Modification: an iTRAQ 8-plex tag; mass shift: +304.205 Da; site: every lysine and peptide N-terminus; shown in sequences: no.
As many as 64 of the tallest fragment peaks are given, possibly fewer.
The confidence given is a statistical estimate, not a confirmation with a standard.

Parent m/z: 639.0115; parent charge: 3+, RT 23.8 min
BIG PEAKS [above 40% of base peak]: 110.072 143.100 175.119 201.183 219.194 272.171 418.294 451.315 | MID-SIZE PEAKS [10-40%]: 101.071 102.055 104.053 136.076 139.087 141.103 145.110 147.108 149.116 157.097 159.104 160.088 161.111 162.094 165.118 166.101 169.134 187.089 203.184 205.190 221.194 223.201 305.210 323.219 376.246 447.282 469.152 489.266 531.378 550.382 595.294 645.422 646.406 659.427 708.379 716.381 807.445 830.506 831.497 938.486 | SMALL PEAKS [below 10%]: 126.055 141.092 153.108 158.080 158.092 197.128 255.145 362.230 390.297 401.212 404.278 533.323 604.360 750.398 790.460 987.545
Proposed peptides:
  LINANM(ox)MVLGHEPR - 98%
Modified residues: oxidation on M6
Monoisotopic mass: 1914.0122 Da
Mass error: +0.2 ppm
Cleavages seen: 11 of 13
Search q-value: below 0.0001
Source protein: 26S proteasome non-ATPase regulatory subunit 14 (A0A3Q1F0N6)
Position in protein: 162-175
Taxon: Acanthochromis polyacanthus
Measured neutral mass: 1914.013 Da
Stretches of unproven order: A4-N5, G10-H11
Annotated peaks: {"y1": 175.119, "y2": 272.171, "y3": 401.212, "y5": 595.294, "y6": 708.379, "y7": 807.445, "y8": 938.486, "b1": 418.294, "b2": 531.378, "b3": 645.422, "b5": 830.506, "y1-NH3": 158.092, "y2-NH3": 255.145, "a1": 390.297, "imm. E": 102.055, "imm. M": 104.053, "imm. H": 110.072, "intact tag": 305.210}

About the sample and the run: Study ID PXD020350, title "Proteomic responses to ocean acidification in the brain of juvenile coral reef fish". Source organism: Acanthochromis polyacanthus. The proteins underwent trypsin digestion. Data were collected on Q Exactive HF.